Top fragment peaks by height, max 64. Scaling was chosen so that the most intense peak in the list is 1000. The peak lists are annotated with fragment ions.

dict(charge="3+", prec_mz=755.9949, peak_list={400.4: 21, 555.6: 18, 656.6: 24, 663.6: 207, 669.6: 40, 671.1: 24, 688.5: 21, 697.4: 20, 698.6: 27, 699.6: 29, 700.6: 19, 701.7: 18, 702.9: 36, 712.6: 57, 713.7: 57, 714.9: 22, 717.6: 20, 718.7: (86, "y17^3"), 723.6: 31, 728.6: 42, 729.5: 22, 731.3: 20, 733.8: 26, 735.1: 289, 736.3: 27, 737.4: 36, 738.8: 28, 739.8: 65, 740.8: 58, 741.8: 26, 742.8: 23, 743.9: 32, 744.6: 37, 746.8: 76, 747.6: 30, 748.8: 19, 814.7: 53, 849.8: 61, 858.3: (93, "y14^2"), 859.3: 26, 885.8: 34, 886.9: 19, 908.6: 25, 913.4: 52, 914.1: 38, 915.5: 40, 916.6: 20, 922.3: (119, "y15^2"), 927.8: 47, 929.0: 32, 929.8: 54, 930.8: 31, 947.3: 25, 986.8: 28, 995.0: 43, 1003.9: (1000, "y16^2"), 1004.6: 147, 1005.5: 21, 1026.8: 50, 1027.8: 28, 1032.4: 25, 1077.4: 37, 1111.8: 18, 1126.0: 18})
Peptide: LM[+15.9949]YQW[+31.9898]ANSDDDDSRLNFK
ID confidence: 0.85
Mods: oxidation on M2 and dioxidation on W5
Precursor error: -0.7 ppm
Explained intensity: 34%
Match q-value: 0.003
Order not fixed by the main ion series: W5-K18

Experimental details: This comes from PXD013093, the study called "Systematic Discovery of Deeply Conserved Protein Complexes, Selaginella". This one is from Selaginella moellendorffii. Sample details: run type: fraction series; material: green tissue; extract: native protein extract, size exclusion chromatography; fraction: SEC fraction 23. The peptides come from proteins digested with trypsin. Note that the instrument was Orbitrap Fusion Lumos. Fragment tolerance: 0.5 m/z.